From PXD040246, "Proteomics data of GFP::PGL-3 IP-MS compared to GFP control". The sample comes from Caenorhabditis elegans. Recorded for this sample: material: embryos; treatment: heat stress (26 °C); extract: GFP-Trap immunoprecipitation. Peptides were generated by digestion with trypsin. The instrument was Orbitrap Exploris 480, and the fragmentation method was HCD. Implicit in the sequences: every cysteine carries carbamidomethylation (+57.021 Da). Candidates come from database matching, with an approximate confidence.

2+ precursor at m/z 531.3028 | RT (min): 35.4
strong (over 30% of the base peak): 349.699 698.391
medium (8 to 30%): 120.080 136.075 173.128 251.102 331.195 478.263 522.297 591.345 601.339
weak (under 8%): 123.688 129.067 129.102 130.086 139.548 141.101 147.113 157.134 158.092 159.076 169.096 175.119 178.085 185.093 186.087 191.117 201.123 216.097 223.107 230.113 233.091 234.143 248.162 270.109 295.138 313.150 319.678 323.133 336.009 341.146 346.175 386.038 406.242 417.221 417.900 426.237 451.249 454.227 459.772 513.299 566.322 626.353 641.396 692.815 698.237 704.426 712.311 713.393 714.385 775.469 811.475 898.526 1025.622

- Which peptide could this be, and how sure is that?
  1) QGTAIIFPSK, probability 99%

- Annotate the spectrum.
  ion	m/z
y1	147.11
y2	234.14
y3	331.20
y4	478.26
y5	591.35
y6	704.43
y7	775.47
b2	186.09
y1-H2O	129.10
y1-NH3	130.09
b3-NH3	270.11
b4-NH3	341.15
b5-NH3	454.23
b6-H2O	566.32
b7-H2O	713.39
b7-NH3	714.39
a2	158.09
precursor-H2O 2+	522.30
int GTA	230.11
immonium F	120.08

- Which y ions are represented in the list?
  y1, y2, y3, y4, y5, y6 and y7.

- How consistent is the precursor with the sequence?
  Against the calculated m/z of 531.3031, the error is -0.6 ppm.

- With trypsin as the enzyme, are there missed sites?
  No missed cleavages.

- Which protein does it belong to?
  tRNA-uridine aminocarboxypropyltransferase 1 (CELE_Y53C12A.10, B7WNB4), residues 103 to 112.